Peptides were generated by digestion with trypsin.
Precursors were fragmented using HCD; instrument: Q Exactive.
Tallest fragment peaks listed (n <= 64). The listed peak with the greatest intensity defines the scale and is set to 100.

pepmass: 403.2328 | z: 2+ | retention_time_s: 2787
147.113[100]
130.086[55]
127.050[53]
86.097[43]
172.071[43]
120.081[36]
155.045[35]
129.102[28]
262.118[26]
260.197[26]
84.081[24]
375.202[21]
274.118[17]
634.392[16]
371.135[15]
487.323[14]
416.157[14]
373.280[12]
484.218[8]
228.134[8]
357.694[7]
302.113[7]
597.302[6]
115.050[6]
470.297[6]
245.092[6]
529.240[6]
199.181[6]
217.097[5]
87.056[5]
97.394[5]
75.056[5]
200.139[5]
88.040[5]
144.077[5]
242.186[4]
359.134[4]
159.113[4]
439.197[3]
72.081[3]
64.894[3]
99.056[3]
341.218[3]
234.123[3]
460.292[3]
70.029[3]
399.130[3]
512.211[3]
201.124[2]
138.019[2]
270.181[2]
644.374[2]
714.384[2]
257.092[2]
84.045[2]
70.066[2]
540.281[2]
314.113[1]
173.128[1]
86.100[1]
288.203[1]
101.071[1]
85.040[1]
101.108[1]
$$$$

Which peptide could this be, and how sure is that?
GNFNLIK
Est. probability: 0.99

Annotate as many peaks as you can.
84.08 = imm. K-NH3; 86.10 = imm. L/I; 87.06 = imm. N; 101.11 = imm. K; 120.08 = imm. F; 129.10 = y1-H2O; 130.09 = y1-NH3; 144.08 = a2; 147.11 = y1; 155.05 = b2-NH3; 172.07 = b2; 200.14 = int(NL-CO); 228.13 = int(NL); 234.12 = int(NF-CO); 242.19 = y2-H2O; 260.20 = y2; 262.12 = int(NF); 302.11 = b3-NH3; 341.22 = int(NLI); 373.28 = y3; 375.20 = int(FNL); 416.16 = b4-NH3; 470.30 = y4-NH3; 487.32 = y4; 529.24 = b5-NH3; 634.39 = y5